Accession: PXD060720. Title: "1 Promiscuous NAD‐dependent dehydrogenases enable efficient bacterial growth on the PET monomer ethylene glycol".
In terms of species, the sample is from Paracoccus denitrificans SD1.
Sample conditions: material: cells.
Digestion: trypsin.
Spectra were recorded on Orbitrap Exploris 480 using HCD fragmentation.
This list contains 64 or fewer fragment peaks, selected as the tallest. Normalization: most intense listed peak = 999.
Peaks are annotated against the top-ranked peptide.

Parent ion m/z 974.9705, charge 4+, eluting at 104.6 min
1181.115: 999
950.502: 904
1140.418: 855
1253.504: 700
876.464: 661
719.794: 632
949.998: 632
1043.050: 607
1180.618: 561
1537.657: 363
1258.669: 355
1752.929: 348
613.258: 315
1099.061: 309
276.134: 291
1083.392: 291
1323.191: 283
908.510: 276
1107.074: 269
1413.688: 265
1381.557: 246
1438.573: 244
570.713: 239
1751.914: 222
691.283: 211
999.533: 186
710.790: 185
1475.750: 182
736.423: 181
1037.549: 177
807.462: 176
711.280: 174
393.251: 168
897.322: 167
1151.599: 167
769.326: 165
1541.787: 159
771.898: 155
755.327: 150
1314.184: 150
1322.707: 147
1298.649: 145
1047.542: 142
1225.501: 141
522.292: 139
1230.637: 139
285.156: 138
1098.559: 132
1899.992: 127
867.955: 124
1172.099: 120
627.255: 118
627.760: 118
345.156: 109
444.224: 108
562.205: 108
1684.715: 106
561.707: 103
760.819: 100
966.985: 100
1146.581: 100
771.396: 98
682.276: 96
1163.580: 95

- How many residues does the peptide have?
  36 residues long.

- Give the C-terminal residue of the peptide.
  Lysine (K)

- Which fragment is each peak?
  393.251 [y3 +FVK], 522.292 [y4 +E], 736.423 [y6 +TL], 807.462 [y7 +A], 908.510 [y8 +T], 1037.549 [y9 +E], 1151.599 [y10 +N], 1298.649 [y11 +F], 1413.688 [y12 +D], 1541.787 [y13 +K], 771.396 [y13^2], 1751.914 [y15 +PI], 876.464 [y15^2], 949.998 [y16^2 +F], 999.533 [y17^2 +V], 1043.050 [y18^2 +S], 1107.074 [y19^2 +Q], 1180.618 [y20^2 +F], 1258.669 [y22^2 +GV], 1146.581 [y31^3], 897.322 [b9], 1083.392 [b11 +GE], 1140.418 [b12 +G], 570.713 [b12^2], 1253.504 [b13 +I], 627.255 [b13^2], 1381.557 [b14 +Q], 691.283 [b14^2], 1438.573 [b15 +G], 719.794 [b15^2], 1537.657 [b16 +V], 769.326 [b16^2], 1684.715 [b17 +F], 867.955 [y15-NH3^2], 1098.559 [y19-NH3^2], 1172.099 [y20-NH3^2], 1314.184 [y23-NH3^2], 561.707 [b12-H2O^2], 562.205 [b12-NH3^2], 682.276 [b14-H2O^2], 710.790 [b15-H2O^2], 711.280 [b15-NH3^2], 760.819 [b16-NH3^2], 1225.501 [a13], 276.134 [int FQ], 285.156 [int QGV], 627.760 [b13^2 M+1], 771.898 [y13^2 M+1], 950.502 [y16^2 M+1], 1099.061 [y19-NH3^2 M+1], 1181.115 [y20^2 M+1], 1752.929 [y15 M+1]

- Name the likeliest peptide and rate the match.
  SGDAEGHQDGEGIQGVFQSVFPIKDFNETATLEFVK
Match probability: 99%

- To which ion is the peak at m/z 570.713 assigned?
  Assignment for m/z 570.713: b12^2, i.e. the first 12 residues (SGDAEGHQDGEG), charge 2+.

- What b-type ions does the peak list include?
  b9, b11, b12, b13, b14, b15, b16 and b17.